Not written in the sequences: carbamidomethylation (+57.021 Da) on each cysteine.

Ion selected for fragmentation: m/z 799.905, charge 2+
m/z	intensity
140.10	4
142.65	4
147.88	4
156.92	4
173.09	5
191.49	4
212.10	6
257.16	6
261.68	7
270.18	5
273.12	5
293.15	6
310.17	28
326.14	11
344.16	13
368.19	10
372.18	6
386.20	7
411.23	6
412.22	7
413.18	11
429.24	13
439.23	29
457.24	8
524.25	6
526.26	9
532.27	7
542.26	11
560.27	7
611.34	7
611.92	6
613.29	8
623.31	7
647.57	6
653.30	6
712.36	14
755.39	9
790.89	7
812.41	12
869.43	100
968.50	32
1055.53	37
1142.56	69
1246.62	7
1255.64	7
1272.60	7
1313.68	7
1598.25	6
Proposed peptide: ATGGGLSSVGGGSSTIKY, probability 99%
Modified residues: none
Formula: C67H111N19O26
Matched intensity: 72%
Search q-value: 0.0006
From protein: Keratin, type II cytoskeletal 6B (KRT6B, P04259)
Residues: 534-551
Taxon: Homo sapiens
Measured neutral mass: 1597.795 Da
Specificity: one end was not made by the enzyme
Ion assignments: {"310.17": "y2", "611.34": "y5", "755.39": "y7", "812.41": "y8", "869.43": "y9", "968.50": "y10", "1055.53": "y11", "1142.56": "y12", "1255.64": "y13", "173.09": "b2", "344.16": "b5", "457.24": "b6", "293.15": "y2-NH3", "212.10": "b3-H2O", "326.14": "b5-H2O", "439.23": "b6-H2O", "526.26": "b7-H2O", "613.29": "b8-H2O", "712.36": "b9-H2O", "429.24": "a6", "790.89": "precursor-H2O(2+)", "273.12": "int TGGG"}

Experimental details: The sample derives from Mycolicibacterium smegmatis. Sample details: material: cells; genotype: CarD-FLAG; treatment: anhydrotetracycline induction; dose: 1 ng/mL anhydrotetracycline; time: exponential phase (6 h); medium: Middlebrook 7H9 with 0.2% glycerol and 0.05% Tween 80; extract: anti-FLAG immunoprecipitation eluate. enzyme=trypsin. Acquisition: HCD on Orbitrap Fusion Lumos.